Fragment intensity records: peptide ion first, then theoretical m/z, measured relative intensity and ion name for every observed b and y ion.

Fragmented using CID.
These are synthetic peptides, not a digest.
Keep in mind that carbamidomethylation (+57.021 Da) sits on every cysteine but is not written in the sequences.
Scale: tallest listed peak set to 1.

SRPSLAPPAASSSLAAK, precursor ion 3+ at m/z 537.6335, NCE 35
171.100;0.01 (b3++) / 201.639;0.01 (y4++) / 218.150;0.01 (y2) / 244.140;0.01 (b2) / 245.155;0.01 (y5++) /
271.158;0.01 (b5++) / 289.187;0.01 (y3) / 306.677;0.03 (b6++) / 332.187;0.01 (y7++) / 341.193;0.01 (b3) /
355.203;0.20 (b7++) / 367.706;0.01 (y8++) / 402.271;0.19 (y4) / 403.224;0.05 (y9++) / 403.730;0.06 (b8++) /
428.225;0.01 (b4) / 439.248;0.12 (b9++) / 451.751;0.05 (y10++) / 474.767;0.20 (b10++) / 489.303;0.03 (y5) /
500.277;1.00 (y11++) / 518.283;0.12 (b11++) / 541.309;0.01 (b5) / 561.799;0.04 (b12++) / 576.335;0.06 (y6) /
592.338;0.01 (y13++) / 605.315;0.02 (b13++) / 612.346;0.73 (b6) / 635.854;0.01 (y14++) / 661.857;0.02 (b14++) /
663.367;0.10 (y7) / 684.380;0.09 (y15++) / 697.375;0.04 (b15++) / 709.399;0.02 (b7) / 732.894;0.04 (b16++) /
734.404;0.07 (y8) / 762.431;0.02 (y16++) / 805.441;0.03 (y9) / 806.452;0.02 (b8) / 877.489;0.01 (b9) /
902.494;0.13 (y10) / 948.526;0.01 (b10) / 999.547;0.01 (y11) / 1035.558;0.01 (b11) / 1070.584;0.01 (y12) /
1122.590;0.01 (b12)

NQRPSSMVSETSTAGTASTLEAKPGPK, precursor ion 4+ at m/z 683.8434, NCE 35
199.624;0.02 (y4++) / 242.810;0.04 (y7+++) / 243.109;0.04 (b2) / 244.166;0.14 (y2) / 299.190;0.11 (y6++) /
314.187;0.08 (y9+++) / 335.667;0.01 (b6++) / 343.198;0.05 (y10+++) / 398.240;0.03 (y4) / 399.210;0.09 (b3) /
401.187;0.11 (b7++) / 420.253;0.01 (y8++) / 443.245;0.05 (y14+++) / 450.721;0.46 (b8++) / 476.928;0.01 (y15+++) /
494.237;0.27 (b9++) / 496.263;0.01 (b4) / 514.293;0.09 (y10++) / 526.335;0.06 (y5) / 549.811;0.25 (y11++) /
558.759;0.45 (b10++) / 582.635;0.11 (y18+++) / 597.372;0.05 (y6) / 600.335;0.34 (y12++) / 609.283;0.55 (b11++) /
611.646;0.18 (y19+++) / 628.846;0.77 (y13++) / 644.669;0.15 (y20+++) / 652.799;0.38 (b12++) / 664.364;0.56 (y14++) /
670.327;0.42 (b6) / 703.322;0.15 (b13++) / 714.888;0.41 (y15++) / 717.360;0.05 (y22+++) / 726.414;0.05 (y7) /
738.841;0.27 (b14++) / 758.404;0.96 (y16++) / 767.352;0.09 (b15++) / 779.045;0.06 (b23+++) / 801.367;0.29 (b7) /
808.928;0.92 (y17++) / 811.396;0.01 (b24+++) / 817.876;0.16 (b16++) / 830.403;0.39 (b25+++) / 830.755;0.39 (y25+++) /
839.499;0.01 (y8) / 853.394;0.06 (b17++) / 862.754;0.02 (b26+++) / 873.441;0.41 (y26+++) / 873.449;0.41 (y18++) /
896.910;0.03 (b18++) / 900.436;0.30 (b8) / 916.965;1.00 (y19++) / 940.546;0.07 (y9) / 966.500;0.16 (y20++) /
987.468;0.04 (b9) / 1032.020;0.01 (y21++) / 1068.497;0.04 (b21++) / 1116.510;0.02 (b10) / 1119.052;0.02 (y23++) /
1167.578;0.01 (y24++) / 1199.663;0.01 (y12) / 1217.558;0.01 (b11) / 1304.590;0.01 (b12)

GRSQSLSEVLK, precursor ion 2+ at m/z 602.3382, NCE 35
214.130;0.03 (b2) / 260.197;0.24 (y2) / 288.174;0.01 (y5++) / 301.162;0.03 (b3) / 315.172;0.01 (b6++) /
344.716;0.01 (y6++) / 358.688;0.01 (b7++) / 359.265;0.18 (y3) / 388.232;0.01 (y7++) / 423.209;0.08 (b8++) /
429.220;0.06 (b4) / 452.261;0.01 (y8++) / 472.743;0.11 (b9++) / 488.308;0.06 (y4) / 516.253;0.08 (b5) /
529.285;0.03 (b10++) / 573.828;0.01 (y10++) / 575.340;0.12 (y5) / 629.337;0.14 (b6) / 688.424;0.06 (y6) /
716.369;0.09 (b7) / 775.456;0.08 (y7) / 845.411;0.82 (b8) / 903.515;0.03 (y8) / 944.480;1.00 (b9) /
990.547;0.12 (y9) / 1057.564;0.83 (b10)

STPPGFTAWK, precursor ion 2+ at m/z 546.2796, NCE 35
189.087;0.01 (b2) / 286.140;0.01 (b3) / 326.676;0.01 (y5++) / 333.192;0.01 (y2) / 383.193;0.01 (b4) /
403.713;0.01 (y7++) / 404.229;0.01 (y3) / 440.214;0.01 (b5) / 452.240;1.00 (y8++) / 502.764;0.01 (y9++) /
505.277;0.01 (y4) / 587.282;0.01 (b6) / 652.345;0.01 (y5) / 688.330;0.01 (b7) / 709.367;0.01 (y6) /
759.367;0.01 (b8) / 806.420;0.01 (y7) / 903.472;0.06 (y8) / 945.446;0.01 (b9)

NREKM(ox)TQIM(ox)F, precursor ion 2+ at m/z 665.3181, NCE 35
271.151;0.12 (b2) / 313.122;0.54 (y2) / 338.166;0.01 (b5++) / 388.690;0.04 (b6++) / 400.194;0.16 (b3) /
426.206;0.36 (y3) / 452.719;0.09 (b7++) / 465.725;0.01 (y7++) / 509.261;0.36 (b8++) / 528.289;0.59 (b4) /
554.264;0.06 (y4) / 582.779;0.59 (b9++) / 608.297;0.06 (y9++) / 655.312;0.09 (y5) / 675.324;0.24 (b5) /
776.372;0.15 (b6) / 802.347;0.09 (y6) / 904.431;0.63 (b7) / 930.442;0.08 (y7) / 1017.515;1.00 (b8) /
1059.485;0.08 (y8) / 1164.550;0.01 (b9) / 1215.586;0.01 (y9)

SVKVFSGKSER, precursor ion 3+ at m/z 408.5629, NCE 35
158.105;0.01 (b3++) / 175.119;0.05 (y1) / 187.108;0.08 (b2) / 196.100;0.01 (y3++) / 260.148;0.01 (y4++) /
281.173;0.01 (b5++) / 288.659;0.03 (y5++) / 304.162;0.01 (y2) / 315.203;0.02 (b3) / 324.689;0.01 (b6++) /
332.175;0.06 (y6++) / 353.200;0.01 (b7++) / 391.194;0.22 (y3) / 414.271;0.02 (b4) / 417.248;0.01 (b8++) /
455.243;0.33 (y8++) / 460.764;0.01 (b9++) / 519.289;1.00 (y4) / 519.291;1.00 (y9++) / 525.285;0.02 (b10++) /
561.340;0.02 (b5) / 568.825;0.03 (y10++) / 576.310;0.03 (y5) / 648.372;0.02 (b6) / 663.342;0.04 (y6) /
705.393;0.01 (b7) / 810.410;0.03 (y7) / 833.488;0.01 (b8) / 909.479;0.01 (y8) / 920.520;0.01 (b9)

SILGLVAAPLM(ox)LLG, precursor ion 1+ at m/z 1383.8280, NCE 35
449.243;0.01 (y4) / 484.313;0.01 (b5) / 562.327;0.01 (y5) / 583.381;0.02 (b6) / 654.419;0.03 (b7) /
659.380;1.00 (y6) / 725.456;0.13 (b8) / 730.417;0.34 (y7) / 801.454;0.22 (y8) / 822.508;0.02 (b9) /
900.522;0.08 (y9) / 935.592;0.06 (b10) / 1013.606;0.02 (y10) / 1070.628;0.09 (y11) / 1082.628;0.22 (b11) /
1183.712;0.11 (y12) / 1195.712;0.53 (b12) / 1296.796;0.01 (y13) / 1308.796;0.95 (b13)

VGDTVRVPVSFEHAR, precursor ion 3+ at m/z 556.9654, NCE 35
157.097;0.01 (b2) / 175.119;0.07 (y1) / 192.111;0.01 (y3++) / 246.156;0.03 (y2) / 256.632;0.01 (y4++) /
272.124;0.36 (b3) / 314.674;0.02 (b6++) / 330.167;0.10 (y5++) / 364.208;0.02 (b7++) / 373.683;0.12 (y6++) /
383.215;0.17 (y3) / 412.735;0.16 (b8++) / 423.217;0.01 (y7++) / 462.269;0.10 (b9++) / 471.743;0.14 (y8++) /
472.240;0.14 (b5) / 505.785;0.07 (b10++) / 512.258;0.15 (y4) / 521.277;0.11 (y9++) / 579.319;0.02 (b11++) /
599.328;0.16 (y10++) / 628.341;0.07 (b6) / 643.841;0.05 (b12++) / 648.862;0.25 (y11++) / 659.326;0.13 (y5) /
699.386;0.47 (y12++) / 712.370;0.08 (b13++) / 727.410;0.16 (b7) / 746.358;0.35 (y6) / 747.889;0.25 (b14++) /
756.900;0.53 (y13++) / 785.410;1.00 (y14++) / 824.462;0.05 (b8) / 845.426;0.05 (y7) / 923.531;0.07 (b9) /
942.479;0.04 (y8) / 1010.563;0.03 (b10) / 1041.548;0.01 (y9) / 1157.631;0.01 (b11) / 1286.674;0.01 (b12)

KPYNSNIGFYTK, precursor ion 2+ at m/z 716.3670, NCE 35
226.155;0.08 (b2) / 248.160;0.11 (y2) / 364.703;0.01 (y6++) / 389.218;0.05 (b3) / 409.214;0.02 (b7++) /
411.224;0.18 (y3) / 437.725;0.02 (b8++) / 465.240;0.02 (y8++) / 503.261;0.07 (b4) / 511.259;0.05 (b9++) /
522.261;0.05 (y9++) / 558.292;0.17 (y4) / 590.293;0.05 (b5) / 592.790;0.02 (b10++) / 603.793;0.02 (y10++) /
615.314;0.34 (y5) / 643.314;0.22 (b11++) / 652.320;1.00 (y11++) / 704.336;0.09 (b6) / 728.398;0.10 (y6) /
817.420;0.14 (b7) / 842.441;0.12 (y7) / 874.442;0.09 (b8) / 929.473;0.25 (y8) / 1021.510;0.24 (b9) /
1043.516;0.57 (y9) / 1184.573;0.32 (b10) / 1206.579;0.51 (y10) / 1285.621;0.22 (b11) / 1303.632;0.54 (y11)

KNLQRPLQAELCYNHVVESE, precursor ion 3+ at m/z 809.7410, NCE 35
235.092;0.05 (y2) / 243.145;0.01 (b2) / 350.169;0.01 (y6++) / 356.229;0.02 (b3) / 364.135;0.04 (y3) /
369.224;0.01 (b6++) / 407.190;0.01 (y7++) / 425.767;0.03 (b7++) / 463.203;0.05 (y4) / 484.288;0.01 (b4) /
489.796;0.05 (b8++) / 525.314;0.05 (b9++) / 562.272;0.03 (y5) / 589.836;0.15 (b10++) / 625.280;0.03 (y10++) /
640.389;0.08 (b5) / 646.378;0.35 (b11++) / 699.331;0.05 (y6) / 726.393;0.29 (b12++) / 737.442;0.17 (b6) /
789.349;0.17 (y13++) / 845.891;0.02 (y14++) / 850.526;0.02 (b7) / 894.417;0.05 (y15++) / 933.476;0.35 (b15++) /
972.468;0.05 (y16++) / 976.437;0.10 (y8) / 978.584;0.04 (b8) / 1032.544;1.00 (b17++) / 1036.497;0.03 (y17++) /
1049.621;0.03 (b9) / 1093.039;0.09 (y18++) / 1097.065;0.56 (b18++) / 1136.468;0.08 (y9) / 1140.581;0.24 (b19++) /
1178.664;0.02 (b10) / 1249.552;0.05 (y10) / 1291.748;0.01 (b11) / 1378.594;0.02 (y11) / 1449.631;0.01 (y12) /
1451.779;0.01 (b12) / 1577.690;0.01 (y13) / 1690.774;0.01 (y14) / 1728.885;0.01 (b14) / 1787.827;0.01 (y15)

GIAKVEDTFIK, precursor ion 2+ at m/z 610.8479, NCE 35
171.113;0.01 (b2) / 235.160;0.01 (b5++) / 242.150;0.05 (b3) / 260.197;0.07 (y2) / 312.174;0.01 (y5++) /
357.195;0.01 (b7++) / 370.245;0.06 (b4) / 407.265;0.04 (y3) / 407.719;0.04 (b8++) / 426.229;0.01 (y7++) /
469.313;0.24 (b5) / 508.313;0.82 (y4) / 525.795;0.75 (y9++) / 537.795;0.01 (b10++) / 582.337;0.06 (y10++) /
598.356;0.08 (b6) / 623.340;0.13 (y5) / 713.383;0.60 (b7) / 752.383;0.61 (y6) / 814.430;0.07 (b8) /
851.451;1.00 (y7) / 961.499;0.23 (b9) / 979.546;0.16 (y8) / 1050.583;0.16 (y9) / 1074.583;0.21 (b10) /
1163.667;0.01 (y10)

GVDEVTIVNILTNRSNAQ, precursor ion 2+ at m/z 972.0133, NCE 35
272.124;0.01 (b3) / 332.156;0.02 (y3) / 401.167;0.03 (b4) / 419.188;0.05 (y4) / 500.235;0.04 (b5) /
508.778;0.01 (y9++) / 575.290;0.16 (y5) / 601.283;0.04 (b6) / 615.333;0.01 (y11++) / 689.333;0.25 (y6) /
714.367;0.12 (b7) / 722.399;0.01 (y13++) / 762.923;0.08 (b14++) / 790.380;0.51 (y7) / 806.439;0.01 (b15++) /
813.435;0.15 (b8) / 836.455;0.04 (y15++) / 863.460;0.18 (b16++) / 893.968;0.02 (y16++) / 898.979;1.00 (b17++) /
903.464;0.42 (y8) / 927.478;0.09 (b9) / 943.503;0.10 (y17++) / 1016.548;0.10 (y9) / 1040.562;0.23 (b10) /
1130.591;0.54 (y10) / 1153.646;0.20 (b11) / 1229.660;0.43 (y11) / 1254.694;0.10 (b12) / 1342.744;0.09 (y12) /
1368.737;0.07 (b13) / 1443.791;0.16 (y13) / 1524.838;0.19 (b14) / 1542.860;0.01 (y14) / 1611.870;0.08 (b15) /
1671.902;0.01 (y15) / 1725.913;0.05 (b16) / 1796.950;0.03 (b17)

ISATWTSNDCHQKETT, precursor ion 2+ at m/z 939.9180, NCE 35
272.160;0.01 (b3) / 350.156;0.01 (y3) / 373.208;0.03 (b4) / 478.251;0.13 (y4) / 509.717;0.01 (y8++) /
559.287;0.05 (b5) / 606.309;0.09 (y5) / 610.254;0.01 (y10++) / 637.267;0.01 (b11++) / 660.335;0.04 (b6) /
701.296;0.03 (b12++) / 743.368;0.10 (y6) / 747.367;0.05 (b7) / 753.818;0.13 (y12++) / 765.344;0.19 (b13++) /
804.341;0.18 (y13++) / 829.865;0.85 (b14++) / 839.860;0.22 (y14++) / 861.410;0.02 (b8) / 880.389;1.00 (b15++) /
883.376;0.14 (y15++) / 903.399;0.21 (y7) / 976.437;0.10 (b9) / 1018.426;0.09 (y8) / 1132.469;0.08 (y9) /
1136.468;0.01 (b10) / 1219.501;0.24 (y10) / 1273.527;0.14 (b11) / 1320.548;0.29 (y11) / 1401.585;0.14 (b12) /
1506.628;0.08 (y12) / 1529.680;0.03 (b13) / 1607.675;0.01 (y13) / 1658.723;0.01 (b14) / 1678.713;0.01 (y14) /
1759.770;0.01 (b15)